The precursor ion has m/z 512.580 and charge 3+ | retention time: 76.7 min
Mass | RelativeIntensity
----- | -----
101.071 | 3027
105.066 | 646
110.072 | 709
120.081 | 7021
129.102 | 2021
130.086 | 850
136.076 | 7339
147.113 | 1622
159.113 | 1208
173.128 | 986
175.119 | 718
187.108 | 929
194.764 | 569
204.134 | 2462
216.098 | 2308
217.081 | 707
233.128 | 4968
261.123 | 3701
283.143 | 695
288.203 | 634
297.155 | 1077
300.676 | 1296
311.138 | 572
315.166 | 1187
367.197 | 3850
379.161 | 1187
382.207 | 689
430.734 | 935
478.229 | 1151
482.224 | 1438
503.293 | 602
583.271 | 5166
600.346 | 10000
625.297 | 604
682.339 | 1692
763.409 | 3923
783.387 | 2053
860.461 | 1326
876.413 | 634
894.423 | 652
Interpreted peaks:
- 147.113: y(1)
- 204.134: y(2)
- 367.197: y(3)
- 482.224: y(4)
- 583.271: y(5)
- 682.339: y(6)
- 783.387: y(7)
- 187.108: b(2)
- 315.166: b(3)
- 478.229: b(4)
- 625.297: b(5)
- 129.102: y(1)-H2O
- 130.086: y(1)-NH3
- 894.423: y(8)-NH3
- 297.155: b(3)-H2O
- 159.113: a(2)
- 216.098: internal-SQ
- 217.081: internal-TD
- 283.143: internal-YF-CO
- 311.138: internal-YF
- 379.161: internal-SQY
- 101.071: Q immonium
- 120.081: F immonium
- 136.076: Y immonium
Matches:
- VSQYFQTVTDYGK (confidence 0.90)
Intensity explained: 61% | Bond coverage: 11 of 12

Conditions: Species: Homo sapiens. The sample: extract: depleted plasma, basic reversed-phase peptide fraction; fraction: 3. Note that fragmentation was by HCD.